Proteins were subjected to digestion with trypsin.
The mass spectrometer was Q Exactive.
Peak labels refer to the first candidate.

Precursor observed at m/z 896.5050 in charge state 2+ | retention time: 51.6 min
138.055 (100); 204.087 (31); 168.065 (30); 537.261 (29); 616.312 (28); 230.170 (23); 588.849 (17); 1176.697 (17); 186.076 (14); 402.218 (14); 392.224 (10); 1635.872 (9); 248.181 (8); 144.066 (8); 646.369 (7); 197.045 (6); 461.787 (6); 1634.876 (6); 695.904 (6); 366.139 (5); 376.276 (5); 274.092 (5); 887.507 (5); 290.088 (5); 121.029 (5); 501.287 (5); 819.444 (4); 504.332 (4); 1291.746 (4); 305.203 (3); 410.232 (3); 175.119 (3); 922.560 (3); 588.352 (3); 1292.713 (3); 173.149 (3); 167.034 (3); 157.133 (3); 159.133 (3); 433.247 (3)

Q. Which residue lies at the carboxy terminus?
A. K, that is, lysine.

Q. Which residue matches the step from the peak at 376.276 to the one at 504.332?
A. Gap 128.056: glutamine (Q), residue mass 128.059.

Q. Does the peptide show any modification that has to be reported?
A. Yes, list a TMT 6/10/11-plex tag on the N-terminus, deamidation on N4, a TMT 6/10/11-plex tag on K7 and a TMT 6/10/11-plex tag on K10.

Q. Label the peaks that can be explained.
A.
| m/z | ion |
|---|---|
| 376.276 | y1 +K(+229.16) |
| 504.332 | y2 +Q |
| 1176.697 | y6 |
| 588.849 | y6^2+ |
| 1291.746 | y7 +N(+0.98) |
| 646.369 | y7^2+ |
| 695.904 | y8^2+ +V |
| 402.218 | b2 +(+229.16)-GD |
| 501.287 | b3 +V |
| 616.312 | b4 +N(+0.98) |
| 887.507 | p-H2O^2+ |
| 230.170 | intact tag |

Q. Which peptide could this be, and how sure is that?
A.
1. (+229.16)-GDVN(+0.98)GEK(+229.16)EQK(+229.16) | 99%